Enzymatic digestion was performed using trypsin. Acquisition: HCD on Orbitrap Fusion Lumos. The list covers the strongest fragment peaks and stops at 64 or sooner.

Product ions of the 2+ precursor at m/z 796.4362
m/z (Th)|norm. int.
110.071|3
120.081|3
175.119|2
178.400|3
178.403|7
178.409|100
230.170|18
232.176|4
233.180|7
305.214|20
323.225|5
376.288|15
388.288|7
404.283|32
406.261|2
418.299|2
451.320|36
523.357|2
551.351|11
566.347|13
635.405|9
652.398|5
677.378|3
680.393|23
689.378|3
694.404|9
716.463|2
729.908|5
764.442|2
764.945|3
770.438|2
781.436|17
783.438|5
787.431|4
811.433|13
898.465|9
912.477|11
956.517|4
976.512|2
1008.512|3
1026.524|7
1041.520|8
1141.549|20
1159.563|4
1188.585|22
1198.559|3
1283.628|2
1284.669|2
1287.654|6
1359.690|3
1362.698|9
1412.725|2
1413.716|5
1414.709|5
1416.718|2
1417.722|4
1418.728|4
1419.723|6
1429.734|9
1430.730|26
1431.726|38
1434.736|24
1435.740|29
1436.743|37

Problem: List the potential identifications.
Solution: (+304.21)-VFEMSQDK(+304.21)
Estimated confidence: near certain, 99%

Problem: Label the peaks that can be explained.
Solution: y1 451.320; b1 404.283; b3 680.393; y7 1188.585; b7 1141.549; tag ion 305.214; y4 781.436; a1 376.288; y2 566.347; b4 811.433; b2 551.351; y5 912.477; y3 694.404; b5 898.465; y6 1041.520; b6 1026.524; a4 783.438; a3 652.398; precursor-H2O++ 787.431; imm F 120.081; b6-H2O 1008.512; y3-NH3 677.378; a2 523.357

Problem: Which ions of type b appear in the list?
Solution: b1, b2, b3, b4, b5, b6 and b7.

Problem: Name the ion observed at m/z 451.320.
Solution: The signal at m/z 451.320 is annotated y1: the last residue (K), charge 1+.

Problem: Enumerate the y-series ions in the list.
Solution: y1, y2, y3, y4, y5, y6 and y7.

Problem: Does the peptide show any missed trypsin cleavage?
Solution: Zero.